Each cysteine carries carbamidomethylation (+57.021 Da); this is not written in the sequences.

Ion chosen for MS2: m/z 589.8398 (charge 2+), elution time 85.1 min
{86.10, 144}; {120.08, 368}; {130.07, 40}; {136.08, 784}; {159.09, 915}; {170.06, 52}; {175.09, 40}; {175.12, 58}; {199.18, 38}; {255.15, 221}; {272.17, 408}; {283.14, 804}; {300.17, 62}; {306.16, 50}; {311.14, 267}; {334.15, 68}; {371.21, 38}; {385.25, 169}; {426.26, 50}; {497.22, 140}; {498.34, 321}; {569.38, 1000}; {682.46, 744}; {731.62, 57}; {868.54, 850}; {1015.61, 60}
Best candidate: YFWLALLPR (prob. 99%)
Modified residues: none
Theoretical neutral mass: 1177.6648 Da
Backbone bonds with an ion: 8 of 8
Protein match: C-type lectin domain family 12 member A (Clec12a, Q504P2)
Position in protein: 187-195
Neutral mass: 1177.665 Da
What each peak is:
immonium L/I 86.10
immonium F 120.08
immonium Y 136.08
immonium W 159.09
y1 175.12
y2-17 255.15
y2 272.17
a2 283.14
internal-WL 300.17
internal-FW-28 306.16
b2 311.14
internal-FW 334.15
internal-WLA 371.21
y3 385.25
y7-17^2 426.26
b3 497.22
y4 498.34
y5 569.38
y6 682.46
y7 868.54
y8 1015.61

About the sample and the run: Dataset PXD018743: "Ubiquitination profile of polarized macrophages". The sample was sourced from Mus musculus. Recorded for this sample: material: macrophages; treatment: lipopolysaccharide; extract: K-ε-GG ubiquitin remnant peptide enrichment. Protease: trypsin. Mass spectrometer: Q Exactive. Fragmentation method: HCD.